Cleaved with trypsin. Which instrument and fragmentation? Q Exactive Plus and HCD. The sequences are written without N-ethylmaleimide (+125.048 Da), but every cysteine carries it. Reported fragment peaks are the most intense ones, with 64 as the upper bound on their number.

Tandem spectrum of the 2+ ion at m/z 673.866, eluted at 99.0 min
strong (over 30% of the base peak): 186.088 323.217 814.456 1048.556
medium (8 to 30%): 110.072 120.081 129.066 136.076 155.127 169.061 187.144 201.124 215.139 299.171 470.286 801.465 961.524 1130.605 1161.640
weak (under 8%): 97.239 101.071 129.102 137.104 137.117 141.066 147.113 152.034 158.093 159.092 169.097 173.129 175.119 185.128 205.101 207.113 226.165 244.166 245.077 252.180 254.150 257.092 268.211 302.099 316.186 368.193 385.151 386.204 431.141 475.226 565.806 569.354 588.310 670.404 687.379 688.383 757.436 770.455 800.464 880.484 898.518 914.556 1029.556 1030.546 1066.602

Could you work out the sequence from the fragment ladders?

Neutral precursor mass: 1345.717 Da, from m/z 673.866 at charge 2+.

y series (read from the C-terminus; start 19.018, water plus a proton):
y1 155.127: +136.109 = K(+8.01)
y2 226.165: +71.038 = A
y3 323.217: +97.052 = P
y4 470.286: +147.069 = F
y5 569.354: +99.068 = V
y6 670.404: +101.050 = T
y7 757.436: +87.032 = S
y8 814.456: +57.020 = G
y9 961.524: +147.068 = F
y10 1048.556: +87.032 = S
y11 1161.640: +113.084 = L/I
How far from the last y ion to MH+? 185.08 = a gap (could be A + N, or G + Q, in either order)

Series: b; read from: N-terminus; start: a proton (1.007):
b2 186.088: +185.081 = a gap (could be A + N, or G + Q, in either order)
b3 299.171: +113.083 = L/I
b4 386.204: +87.033 = S

What the steps support is [185.081]LSFGSTVFPAK[Label:13C(6)15N(2)]; they leave the rest open. L is written for L/I.

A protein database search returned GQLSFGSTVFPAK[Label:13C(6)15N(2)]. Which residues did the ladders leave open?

- GQ: calculated 185.080, observed 185.081
The peptide's calculated mass is 1345.712 Da.

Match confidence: confident
Marked peaks: y1 +K[Label:13C(6)15N(2)] (155.127); y2 +A (226.165); y3 +P (323.217); y4 +F (470.286); y5 +V (569.354); y6 +T (670.404); y7 +S (757.436); y8 +G (814.456); y9 +F (961.524); y10 +S (1048.556); y11 +L (1161.640); b2 +GQ (186.088); b3 +L (299.171); b4 +S (386.204); y1-H2O (137.117); y10-H2O (1030.546); b2-NH3 (169.061); b4-H2O (368.193); a2 (158.093); int. PA (169.097); int. LS-CO (173.129); int. LS (201.124); imm(Q) (101.071); imm(F) (120.081)